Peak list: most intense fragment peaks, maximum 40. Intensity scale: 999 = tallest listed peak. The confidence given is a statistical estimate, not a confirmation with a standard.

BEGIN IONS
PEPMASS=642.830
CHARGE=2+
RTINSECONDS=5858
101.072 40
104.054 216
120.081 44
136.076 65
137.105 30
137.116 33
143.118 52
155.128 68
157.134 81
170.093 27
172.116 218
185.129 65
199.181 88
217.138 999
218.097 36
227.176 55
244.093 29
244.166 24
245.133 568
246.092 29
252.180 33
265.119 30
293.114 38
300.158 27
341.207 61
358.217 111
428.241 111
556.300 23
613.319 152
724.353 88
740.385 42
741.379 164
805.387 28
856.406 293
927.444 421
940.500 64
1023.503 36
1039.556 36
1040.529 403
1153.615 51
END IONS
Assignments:
imm(Q) 101.072
imm(M) 104.054
y1-18 137.116
y1 155.128
internal LA-28 157.134
internal LA 185.129
internal LL-28 199.181
a2 217.138
internal LL 227.176
internal DQ 244.093
b2 245.133
internal LAD 300.158
y2 341.207
b3 358.217
y3 428.241
y4 556.300
y5 613.319
y6-17 724.353
y6 741.379
y7 856.406
y8 927.444
y9-17 1023.503
y9 1040.529
y10 1153.615
Best candidate: MLLADQGQSWK[+8.0142], 99%
Chemical formula: C50[13C]6H89N13[15N]2O17S
Monoisotopic mass: 1283.6424 Da
Explained intensity: 84%
Protein: Glutathione S-transferase P (GSTP1, P09211)
Position in protein: 20-30

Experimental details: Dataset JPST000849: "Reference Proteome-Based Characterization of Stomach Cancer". Biological source: Homo sapiens. Experimental condition: strain: MKN-74; material: cells; health: stomach cancer; fraction: fraction 7. Proteins were cut into peptides with trypsin. Acquisition details: instrument Q Exactive, fragmentation HCD.